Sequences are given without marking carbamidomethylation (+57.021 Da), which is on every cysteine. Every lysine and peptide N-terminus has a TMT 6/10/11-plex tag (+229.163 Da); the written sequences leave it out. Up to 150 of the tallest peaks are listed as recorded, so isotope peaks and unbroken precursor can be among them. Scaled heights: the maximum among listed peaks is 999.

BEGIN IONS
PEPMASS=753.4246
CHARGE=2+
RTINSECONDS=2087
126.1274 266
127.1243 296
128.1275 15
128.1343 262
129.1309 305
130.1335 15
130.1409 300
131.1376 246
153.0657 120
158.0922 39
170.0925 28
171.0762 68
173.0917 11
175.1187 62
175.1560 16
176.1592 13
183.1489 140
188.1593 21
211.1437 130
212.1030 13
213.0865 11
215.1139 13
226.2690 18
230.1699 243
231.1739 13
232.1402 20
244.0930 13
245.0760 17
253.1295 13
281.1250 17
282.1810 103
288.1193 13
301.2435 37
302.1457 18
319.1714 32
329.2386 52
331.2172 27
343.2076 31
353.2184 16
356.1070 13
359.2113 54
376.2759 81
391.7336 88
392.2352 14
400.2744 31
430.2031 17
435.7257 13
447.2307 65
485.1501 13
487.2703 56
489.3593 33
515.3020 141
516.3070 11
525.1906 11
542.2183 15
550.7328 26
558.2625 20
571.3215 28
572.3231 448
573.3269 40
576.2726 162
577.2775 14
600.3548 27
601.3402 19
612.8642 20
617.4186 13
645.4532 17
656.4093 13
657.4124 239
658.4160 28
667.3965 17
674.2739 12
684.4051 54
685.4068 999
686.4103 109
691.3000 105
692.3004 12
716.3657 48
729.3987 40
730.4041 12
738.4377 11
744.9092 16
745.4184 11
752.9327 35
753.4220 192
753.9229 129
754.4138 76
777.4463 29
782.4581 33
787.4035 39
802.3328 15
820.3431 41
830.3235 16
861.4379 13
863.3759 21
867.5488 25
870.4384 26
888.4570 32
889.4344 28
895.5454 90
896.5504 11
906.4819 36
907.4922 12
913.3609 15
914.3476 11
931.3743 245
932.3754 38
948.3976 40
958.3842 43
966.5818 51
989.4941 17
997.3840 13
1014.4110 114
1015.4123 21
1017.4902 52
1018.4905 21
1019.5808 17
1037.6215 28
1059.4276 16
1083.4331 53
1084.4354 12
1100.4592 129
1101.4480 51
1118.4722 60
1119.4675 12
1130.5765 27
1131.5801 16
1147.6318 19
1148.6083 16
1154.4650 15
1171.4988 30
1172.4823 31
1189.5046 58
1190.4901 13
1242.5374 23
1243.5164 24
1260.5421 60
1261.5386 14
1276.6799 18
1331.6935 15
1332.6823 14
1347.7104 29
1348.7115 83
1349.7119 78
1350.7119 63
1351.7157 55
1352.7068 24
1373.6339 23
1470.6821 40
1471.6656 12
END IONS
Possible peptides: {"EQLECQLK": "90%"}
Formula: C59[13C]8H114N14[15N]2O20S | Mass error: +1.4 ppm | Share of listed intensity explained: 32% | Bonds covered: 7 of 7 | Protein: Tax1-binding protein 1 (TAX1BP1, Q86VP1) | Neutral mass: 1504.835 Da
Explained peaks:
- reporter, 129.1309
- reporter, 130.1409
- reporter, 127.1243
- reporter, 126.1274
- reporter, 128.1343
- reporter, 131.1376
- whole tag, 230.1699
- precursor++, 753.4220
- precursor++ isotope, 753.9229
- y1+, 376.2759
- b2+, 487.2703
- b1+, 359.2113
- b6+, 1017.4902
- b4+, 729.3987
- y5+, 906.4819
- y2+, 489.3593
- y4+, 777.4463
- b5+, 889.4344
- a1+, 331.2172
- b3+, 600.3548
- b7+, 1130.5765
- b6+ isotope, 1018.4905
- y7+, 1147.6318
- y6+, 1019.5808
- a6+, 989.4941
- b7+ isotope, 1131.5801
- precursor-NH3++, 744.9092
- reporter, 128.1275
- reporter, 130.1335
- a5+, 861.4379
- whole tag isotope, 231.1739
- y3+, 617.4186
- b4+ isotope, 730.4041
- y5+ isotope, 907.4922

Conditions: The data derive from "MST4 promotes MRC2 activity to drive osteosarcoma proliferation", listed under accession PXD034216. The sample comes from Homo sapiens. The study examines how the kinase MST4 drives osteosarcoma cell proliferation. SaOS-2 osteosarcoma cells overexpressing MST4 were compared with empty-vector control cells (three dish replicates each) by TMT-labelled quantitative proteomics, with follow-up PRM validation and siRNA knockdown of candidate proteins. Sample conditions: strain: SaOS-2; material: osteosarcoma cells; tmt mix: MST4 overexpression and empty vector control, three replicates each. Enzymatic digestion was performed using trypsin. Acquired on Orbitrap Fusion with HCD.